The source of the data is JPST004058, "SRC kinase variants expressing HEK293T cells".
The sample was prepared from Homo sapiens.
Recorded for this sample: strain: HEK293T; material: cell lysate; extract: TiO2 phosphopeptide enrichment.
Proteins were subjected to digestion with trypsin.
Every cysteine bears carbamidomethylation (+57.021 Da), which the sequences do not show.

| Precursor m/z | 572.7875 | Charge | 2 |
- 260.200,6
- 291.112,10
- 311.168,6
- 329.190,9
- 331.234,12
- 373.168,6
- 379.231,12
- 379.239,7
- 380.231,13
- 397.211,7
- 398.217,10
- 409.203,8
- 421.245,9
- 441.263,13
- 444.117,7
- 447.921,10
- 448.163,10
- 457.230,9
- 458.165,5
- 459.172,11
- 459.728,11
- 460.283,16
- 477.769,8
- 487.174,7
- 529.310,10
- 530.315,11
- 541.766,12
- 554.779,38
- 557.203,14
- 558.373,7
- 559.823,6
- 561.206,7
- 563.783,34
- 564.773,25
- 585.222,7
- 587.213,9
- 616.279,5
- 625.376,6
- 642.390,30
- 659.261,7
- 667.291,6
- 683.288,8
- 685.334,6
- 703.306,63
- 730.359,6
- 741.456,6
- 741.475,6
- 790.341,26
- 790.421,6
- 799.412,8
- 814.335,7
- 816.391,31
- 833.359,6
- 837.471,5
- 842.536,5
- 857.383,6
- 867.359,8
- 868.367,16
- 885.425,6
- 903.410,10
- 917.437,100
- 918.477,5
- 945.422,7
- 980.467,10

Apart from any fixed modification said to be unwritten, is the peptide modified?
Yes, the peptide bears phosphorylation on Y5.

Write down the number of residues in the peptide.
9 residues long.

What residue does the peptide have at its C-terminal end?
Lysine, K.

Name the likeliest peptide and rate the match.
QVTLY(+79.97)EALK
Confidence in the match: 0.99

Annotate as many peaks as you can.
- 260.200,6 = y2
- 291.112,10 = unknown
- 311.168,6 = b3-H2O
- 329.190,9 = unknown
- 331.234,12 = y3
- 373.168,6 = unknown
- 379.231,12 = unknown
- 379.239,7 = unknown
- 380.231,13 = unknown
- 397.211,7 = unknown
- 398.217,10 = unknown
- 409.203,8 = unknown
- 421.245,9 = unknown
- 441.263,13 = unknown
- 444.117,7 = int(Y(+79.97)EA)
- 447.921,10 = unknown
- 448.163,10 = unknown
- 457.230,9 = unknown
- 458.165,5 = int(TLY(+79.97))
- 459.172,11 = unknown
- 459.728,11 = unknown
- 460.283,16 = unknown
- 477.769,8 = unknown
- 487.174,7 = unknown
- 529.310,10 = unknown
- 530.315,11 = unknown
- 541.766,12 = unknown
- 554.779,38 = unknown
- 557.203,14 = int(LY(+79.97)EA)
- 558.373,7 = unknown
- 559.823,6 = unknown
- 561.206,7 = unknown
- 563.783,34 = parent-H2O++
- 564.773,25 = unknown
- 585.222,7 = unknown
- 587.213,9 = int(TLY(+79.97)E)
- 616.279,5 = unknown
- 625.376,6 = unknown
- 642.390,30 = unknown
- 659.261,7 = unknown
- 667.291,6 = b5-H2O
- 683.288,8 = unknown
- 685.334,6 = unknown
- 703.306,63 = y5
- 730.359,6 = unknown
- 741.456,6 = unknown
- 741.475,6 = unknown
- 790.341,26 = unknown
- 790.421,6 = unknown
- 799.412,8 = unknown
- 814.335,7 = b6
- 816.391,31 = y6
- 833.359,6 = unknown
- 837.471,5 = unknown
- 842.536,5 = unknown
- 857.383,6 = unknown
- 867.359,8 = b7-H2O
- 868.367,16 = unknown
- 885.425,6 = unknown
- 903.410,10 = unknown
- 917.437,100 = y7
- 918.477,5 = unknown
- 945.422,7 = unknown
- 980.467,10 = unknown

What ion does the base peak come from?
The annotation at m/z 917.437 is y7, which stands for the last 7 residues (TLYEALK), charge 1+.

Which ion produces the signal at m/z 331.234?
m/z 331.234 is identified as y3, representing the last 3 residues (ALK), charge 1+.

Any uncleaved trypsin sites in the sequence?
No site was missed.

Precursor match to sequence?
Referenced to the computed m/z of 572.7861, the error is +2.4 ppm.